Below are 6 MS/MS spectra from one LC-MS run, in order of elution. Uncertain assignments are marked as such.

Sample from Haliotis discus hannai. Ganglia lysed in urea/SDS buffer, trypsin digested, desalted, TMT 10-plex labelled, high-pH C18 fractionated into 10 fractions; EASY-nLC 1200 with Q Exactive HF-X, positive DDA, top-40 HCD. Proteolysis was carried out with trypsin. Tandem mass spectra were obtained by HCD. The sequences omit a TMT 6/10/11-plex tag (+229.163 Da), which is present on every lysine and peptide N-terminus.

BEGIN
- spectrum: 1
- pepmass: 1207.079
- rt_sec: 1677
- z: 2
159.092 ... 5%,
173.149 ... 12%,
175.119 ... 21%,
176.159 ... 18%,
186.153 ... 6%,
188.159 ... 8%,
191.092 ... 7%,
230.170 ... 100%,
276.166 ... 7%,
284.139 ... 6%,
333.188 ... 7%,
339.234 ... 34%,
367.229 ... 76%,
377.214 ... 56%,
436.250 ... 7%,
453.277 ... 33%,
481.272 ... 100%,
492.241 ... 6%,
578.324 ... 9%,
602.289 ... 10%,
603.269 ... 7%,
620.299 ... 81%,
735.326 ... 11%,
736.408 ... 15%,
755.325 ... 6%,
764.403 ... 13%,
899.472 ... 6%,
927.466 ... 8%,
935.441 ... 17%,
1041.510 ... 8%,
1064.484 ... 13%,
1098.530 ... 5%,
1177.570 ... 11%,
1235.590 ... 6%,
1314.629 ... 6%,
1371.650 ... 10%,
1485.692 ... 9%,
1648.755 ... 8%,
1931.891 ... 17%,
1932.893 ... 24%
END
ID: HNPWYNGHIETVDQDTTR picked at isotope +1 (confident)
Modified residues: only the fixed ones
Elemental formula: C102[13C]4H155N30[15N]O34
Calculated mass: 2411.1457 Da
Peak annotations:
mz,ion
175.119,y1+
276.166,y2+
377.214,y3+
492.241,y4+
620.299,y5+
735.326,y6+
935.441,y8+
1064.484,y9+
1177.570,y10+
1314.629,y11+
1371.650,y12+
1485.692,y13+
1648.755,y14+
1931.891,y16+
367.229,b1+
481.272,b2+
578.324,b3+
764.403,b4+
927.466,b5+
1041.510,b6+
1098.530,b7+
1235.590,b8+
602.289,y5-H2O+
603.269,y5-NH3+
339.234,a1+
453.277,a2+
736.408,a4+
899.472,a5+
284.139,PW internal
755.325,PWYNGH internal
159.092,imm. W
230.170,intact tag
1932.893,y16+ isotope

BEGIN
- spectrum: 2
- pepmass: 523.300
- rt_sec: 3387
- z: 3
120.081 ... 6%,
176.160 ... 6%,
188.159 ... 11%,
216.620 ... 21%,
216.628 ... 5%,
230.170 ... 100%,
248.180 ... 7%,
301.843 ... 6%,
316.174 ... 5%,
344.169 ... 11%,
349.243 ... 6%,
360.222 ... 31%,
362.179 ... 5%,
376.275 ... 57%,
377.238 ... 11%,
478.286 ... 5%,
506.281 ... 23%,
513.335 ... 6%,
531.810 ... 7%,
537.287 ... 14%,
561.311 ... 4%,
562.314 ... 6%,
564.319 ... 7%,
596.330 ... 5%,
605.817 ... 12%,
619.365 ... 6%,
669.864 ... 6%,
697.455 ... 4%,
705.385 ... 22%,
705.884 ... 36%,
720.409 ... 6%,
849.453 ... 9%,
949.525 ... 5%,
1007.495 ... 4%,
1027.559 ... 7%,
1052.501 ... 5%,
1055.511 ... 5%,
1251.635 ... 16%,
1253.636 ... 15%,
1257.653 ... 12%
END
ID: FEITEALHK plus a sodium ion in place of a proton (+21.982 Da), site not determined (fairly confident)
Peak annotations:
mz,ion
376.275,y1+
513.335,y2+
697.455,y4+
949.525,y6+
531.810,y7++
596.330,y8++
377.238,b1+
506.281,b2+
619.365,b3+
720.409,b4+
349.243,a1+
478.286,a2+
120.081,imm. F
230.170,intact tag

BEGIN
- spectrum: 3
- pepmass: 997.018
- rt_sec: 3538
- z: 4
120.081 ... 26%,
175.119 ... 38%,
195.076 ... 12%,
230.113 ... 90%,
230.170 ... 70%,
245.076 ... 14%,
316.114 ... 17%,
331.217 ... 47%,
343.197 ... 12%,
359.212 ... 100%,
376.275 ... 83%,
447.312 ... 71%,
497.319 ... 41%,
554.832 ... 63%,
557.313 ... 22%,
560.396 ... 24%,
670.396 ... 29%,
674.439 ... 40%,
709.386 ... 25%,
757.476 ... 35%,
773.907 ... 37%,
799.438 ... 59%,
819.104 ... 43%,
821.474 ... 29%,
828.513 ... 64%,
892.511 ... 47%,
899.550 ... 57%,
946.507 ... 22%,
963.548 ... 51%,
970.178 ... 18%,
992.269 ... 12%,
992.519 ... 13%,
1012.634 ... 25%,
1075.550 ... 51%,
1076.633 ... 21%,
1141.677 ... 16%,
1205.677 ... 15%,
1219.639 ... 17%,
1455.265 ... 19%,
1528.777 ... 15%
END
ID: EPTIEFEPALGDGLKHEDEGHDDRLSHVLIR picked at isotope +2 (fairly confident)
Modified residues: only the fixed ones
Elemental formula: C169[13C]8H278N46[15N]2O56
Calculated mass: 3982.0590 Da
Peak annotations:
mz,ion
175.119,y1+
497.319,y8++
554.832,y9++
709.386,y12++
773.907,y13++
819.104,y19+++
970.178,y24+++
359.212,b1+
557.313,b3+
670.396,b4+
799.438,b5+
946.507,b6+
1075.550,b7+
1528.777,b12+
1205.677,y10-H2O+
1219.639,y19-NH3++
331.217,a1+
992.269,precursor-NH3++++
245.076,ED internal
120.081,imm. F
230.170,intact tag
992.519,precursor-NH3++++ isotope

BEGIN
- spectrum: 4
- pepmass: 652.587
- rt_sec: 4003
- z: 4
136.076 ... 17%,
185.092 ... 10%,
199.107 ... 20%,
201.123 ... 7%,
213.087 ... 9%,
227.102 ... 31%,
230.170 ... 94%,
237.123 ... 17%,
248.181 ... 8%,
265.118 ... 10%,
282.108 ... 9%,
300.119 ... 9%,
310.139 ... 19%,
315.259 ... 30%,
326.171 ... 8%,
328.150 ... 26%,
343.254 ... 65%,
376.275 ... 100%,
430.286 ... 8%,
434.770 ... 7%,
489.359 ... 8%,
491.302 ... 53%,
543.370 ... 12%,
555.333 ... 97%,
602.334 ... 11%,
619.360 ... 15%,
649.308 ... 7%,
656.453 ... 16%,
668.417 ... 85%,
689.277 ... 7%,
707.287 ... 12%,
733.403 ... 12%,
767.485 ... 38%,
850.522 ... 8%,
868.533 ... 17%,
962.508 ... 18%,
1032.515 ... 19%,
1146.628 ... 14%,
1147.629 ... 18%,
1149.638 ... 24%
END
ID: LPDLVTPETYTDPSDNQDK picked at isotope +1 (confident)
Modified residues: only the fixed ones
Elemental formula: C108[13C]8H182N24[15N]2O41
Calculated mass: 2605.3165 Da
Peak annotations:
mz,ion
376.275,y1+
491.302,y2+
619.360,y3+
733.403,y4+
1032.515,y7+
343.254,b1+
555.333,b3+
668.417,b4+
767.485,b5+
868.533,b6+
602.334,y3-NH3+
850.522,b6-H2O+
315.259,a1+
185.092,PS internal
199.107,TP internal
201.123,VT internal
213.087,PD internal
227.102,PE internal
237.123,TY-CO internal
265.118,TY internal
282.108,DPS-H2O internal
300.119,DPS internal
310.139,TPE-H2O internal
326.171,PDL internal
328.150,TPE internal
707.287,PETYTD internal
136.076,imm. Y
230.170,intact tag

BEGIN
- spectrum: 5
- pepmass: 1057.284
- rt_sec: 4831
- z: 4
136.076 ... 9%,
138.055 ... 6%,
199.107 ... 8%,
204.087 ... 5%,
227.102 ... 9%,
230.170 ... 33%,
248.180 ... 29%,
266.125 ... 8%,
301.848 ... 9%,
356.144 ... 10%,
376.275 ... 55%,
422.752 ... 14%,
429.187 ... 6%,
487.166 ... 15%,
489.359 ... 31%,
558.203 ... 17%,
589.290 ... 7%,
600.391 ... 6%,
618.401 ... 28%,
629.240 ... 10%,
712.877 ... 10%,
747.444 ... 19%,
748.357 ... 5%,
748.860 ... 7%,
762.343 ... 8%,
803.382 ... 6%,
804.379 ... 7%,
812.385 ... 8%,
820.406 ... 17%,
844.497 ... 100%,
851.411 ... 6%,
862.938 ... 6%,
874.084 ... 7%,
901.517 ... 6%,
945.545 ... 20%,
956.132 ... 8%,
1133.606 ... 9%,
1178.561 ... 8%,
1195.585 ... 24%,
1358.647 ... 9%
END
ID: QHSRPVDLFDYHQLGYSYDSLNLNGMTPEELK picked at isotope +1 (leaning); alternatively QHSRPVDLFDYHQLGYSYDSLNLN[Deamidated]GMTPEELK (doubtful)
Peak annotations, taking the likeliest candidate:
mz,ion
376.275,y1+
489.359,y2+
618.401,y3+
747.444,y4+
844.497,y5+
422.752,y5++
945.545,y6+
1133.606,y8+
712.877,b10++
862.938,b12++
600.391,y3-H2O+
199.107,TP internal
227.102,PE internal
266.125,HQ internal
356.144,PEE internal
429.187,YHQ internal
136.076,imm. Y
230.170,intact tag

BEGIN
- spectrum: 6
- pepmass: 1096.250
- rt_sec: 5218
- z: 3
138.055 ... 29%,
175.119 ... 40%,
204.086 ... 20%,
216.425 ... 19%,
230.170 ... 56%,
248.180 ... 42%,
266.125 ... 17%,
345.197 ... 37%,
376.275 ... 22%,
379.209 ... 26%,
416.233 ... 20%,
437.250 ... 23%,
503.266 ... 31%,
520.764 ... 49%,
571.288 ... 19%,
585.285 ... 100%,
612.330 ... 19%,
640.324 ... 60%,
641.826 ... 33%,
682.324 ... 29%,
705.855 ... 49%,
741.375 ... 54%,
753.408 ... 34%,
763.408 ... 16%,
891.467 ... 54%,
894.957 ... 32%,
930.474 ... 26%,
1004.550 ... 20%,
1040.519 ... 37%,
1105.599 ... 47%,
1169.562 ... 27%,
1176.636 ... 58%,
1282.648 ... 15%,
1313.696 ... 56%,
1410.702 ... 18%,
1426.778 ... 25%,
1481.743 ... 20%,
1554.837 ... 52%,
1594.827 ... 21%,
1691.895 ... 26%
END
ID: DASHLTADEIQALHGALHAVIGASGPLSFR picked at isotope +3 (confident)
Modified residues: only the fixed ones
Elemental formula: C142[13C]4H232N41[15N]O44
Calculated mass: 3282.7312 Da
Peak annotations:
mz,ion
175.119,y1+
763.408,y7+
891.467,y9+
1004.550,y10+
345.197,b1+
416.233,b2+
503.266,b3+
640.324,b4+
753.408,b5+
1040.519,b8+
520.764,b8++
1169.562,b9+
585.285,b9++
1282.648,b10+
641.826,b10++
1410.702,b11+
705.855,b11++
1481.743,b12+
741.375,b12++
1594.827,b13+
894.957,b15++
930.474,b16++
1313.696,y26-H2O++
612.330,a4+
266.125,HGA internal
379.209,ALHG internal
230.170,intact tag